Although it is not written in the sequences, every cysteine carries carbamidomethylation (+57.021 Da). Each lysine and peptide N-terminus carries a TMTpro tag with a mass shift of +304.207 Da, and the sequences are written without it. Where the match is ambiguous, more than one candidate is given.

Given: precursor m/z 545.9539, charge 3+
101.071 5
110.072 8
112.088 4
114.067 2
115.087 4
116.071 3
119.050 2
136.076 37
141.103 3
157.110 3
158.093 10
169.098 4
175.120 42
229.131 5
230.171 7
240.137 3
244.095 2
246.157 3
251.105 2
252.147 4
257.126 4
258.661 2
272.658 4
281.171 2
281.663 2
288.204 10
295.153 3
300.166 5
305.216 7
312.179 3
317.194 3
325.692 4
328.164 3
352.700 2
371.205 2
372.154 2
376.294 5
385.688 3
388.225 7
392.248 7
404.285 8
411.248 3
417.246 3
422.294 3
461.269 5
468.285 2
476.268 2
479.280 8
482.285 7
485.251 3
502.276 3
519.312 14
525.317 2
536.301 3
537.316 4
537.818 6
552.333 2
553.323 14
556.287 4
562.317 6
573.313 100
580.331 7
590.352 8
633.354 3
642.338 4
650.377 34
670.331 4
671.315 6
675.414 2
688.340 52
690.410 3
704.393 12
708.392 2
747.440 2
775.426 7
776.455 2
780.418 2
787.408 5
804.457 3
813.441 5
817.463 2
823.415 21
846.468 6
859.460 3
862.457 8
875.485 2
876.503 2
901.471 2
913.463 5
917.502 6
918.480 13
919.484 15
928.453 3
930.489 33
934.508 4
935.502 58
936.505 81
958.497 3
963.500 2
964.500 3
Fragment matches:
| m/z | ion |
|---|---|
| 175.12 | y1 |
| 312.18 | y2 |
| 411.25 | y3 |
| 482.29 | y4 |
| 553.32 | y5 |
| 650.38 | y6 |
| 325.69 | y6++ |
| 813.44 | y7 |
| 392.25 | b1 |
| 479.28 | b2 |
| 580.33 | b3 |
| 708.39 | b4 |
| 823.42 | b5 |
| 157.11 | y1-H2O |
| 158.09 | y1-NH3 |
| 295.15 | y2-NH3 |
| 536.30 | y5-NH3 |
| 633.35 | y6-NH3 |
| 461.27 | b2-H2O |
| 562.32 | b3-H2O |
| 552.33 | a3 |
| 240.14 | internal-PAA |
| 101.07 | immonium Q |
| 110.07 | immonium H |
| 112.09 | immonium R-NH3 |
| 136.08 | immonium Y |
| 305.22 | tag ion |
Peptide matches: {"SSTQDYPAAVHR": 0.99}
Modified residues: only the fixed ones; Mass error: +3.8 ppm; Intensity explained: 29%; Protein: Protein cordon-bleu (Cobl, Q5NBX1); Protein's organism: Mus musculus; Order not shown by the fragments: none

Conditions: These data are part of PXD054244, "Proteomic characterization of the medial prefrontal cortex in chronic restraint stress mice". The sample comes from Mus musculus. Chronic restraint stress was used to model depression in mice, and proteins of the medial prefrontal cortex were compared between stressed and control mice by TMT-labelled quantitative proteomics. Differential proteins were analysed for functional enrichment, pointing to synaptic function, autophagy and Wnt2b/beta-catenin signalling. Conditions of this sample: material: medial prefrontal cortex. Proteolytic enzyme: trypsin. Data were collected on Orbitrap Fusion Lumos.